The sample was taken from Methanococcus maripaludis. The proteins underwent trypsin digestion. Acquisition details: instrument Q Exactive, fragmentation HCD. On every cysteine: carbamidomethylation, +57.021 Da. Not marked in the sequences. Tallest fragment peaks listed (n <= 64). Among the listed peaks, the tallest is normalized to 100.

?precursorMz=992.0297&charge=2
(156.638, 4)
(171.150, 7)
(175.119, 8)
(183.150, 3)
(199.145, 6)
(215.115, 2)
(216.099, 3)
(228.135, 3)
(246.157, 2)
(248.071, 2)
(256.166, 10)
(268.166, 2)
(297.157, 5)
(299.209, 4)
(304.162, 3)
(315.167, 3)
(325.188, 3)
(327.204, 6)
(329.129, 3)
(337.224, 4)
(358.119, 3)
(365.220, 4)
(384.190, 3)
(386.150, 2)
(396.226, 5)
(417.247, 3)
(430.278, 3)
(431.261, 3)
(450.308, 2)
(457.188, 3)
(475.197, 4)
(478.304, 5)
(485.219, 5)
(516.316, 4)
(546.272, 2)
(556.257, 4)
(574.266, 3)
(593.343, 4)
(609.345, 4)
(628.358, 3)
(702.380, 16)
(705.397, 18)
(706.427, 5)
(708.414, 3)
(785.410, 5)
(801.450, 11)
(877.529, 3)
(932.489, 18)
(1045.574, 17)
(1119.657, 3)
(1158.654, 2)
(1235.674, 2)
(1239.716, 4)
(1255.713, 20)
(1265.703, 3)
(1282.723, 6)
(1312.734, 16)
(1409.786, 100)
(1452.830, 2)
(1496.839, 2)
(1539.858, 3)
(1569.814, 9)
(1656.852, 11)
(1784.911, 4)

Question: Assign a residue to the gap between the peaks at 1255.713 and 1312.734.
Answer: For a gap of 57.021, the match is glycine (G), with residue mass 57.021.

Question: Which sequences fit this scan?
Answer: VVGASCPGPILMVGEVLER
Confidence in the match: 0.99
Alternatives: none

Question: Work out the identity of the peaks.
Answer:
ion	m/z
a2+	171.15
y1+	175.12
b2+	199.15
int. GAS	216.10
int. VGA	228.14
int. SC	248.07
b3+	256.17
int. GPI	268.17
a4+	299.21
y2+	304.16
int. VGAS	315.17
b4+	327.20
int. PGPI	365.22
b5-H2O+	396.23
y3+	417.25
int. PGPIL	478.30
y4+	516.32
a6+	546.27
b6-H2O+	556.26
b6+	574.27
int. PGPILM	609.35
y11++	628.36
y6+	702.38
y13++	705.40
y14++	785.41
y7+	801.45
y8+	932.49
y9+	1045.57
y10+	1158.65
y11+	1255.71
y12+	1312.73
y13+	1409.79
y14+	1569.81
y15+	1656.85
y17+	1784.91

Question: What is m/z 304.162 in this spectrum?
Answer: m/z: 304.162 | Ion: y2+ | Description: the last 2 residues (ER), charge 1+

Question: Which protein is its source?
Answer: Sulfur transfer protein SirA (MMJJ_12030, A0A2L1CB63), residues 90 to 108 (not unique: other genes encoding it, 11).

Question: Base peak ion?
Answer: Peak at m/z 1409.786, assigned y13+: the last 13 residues (PGPILMVGEVLER), charge 1+.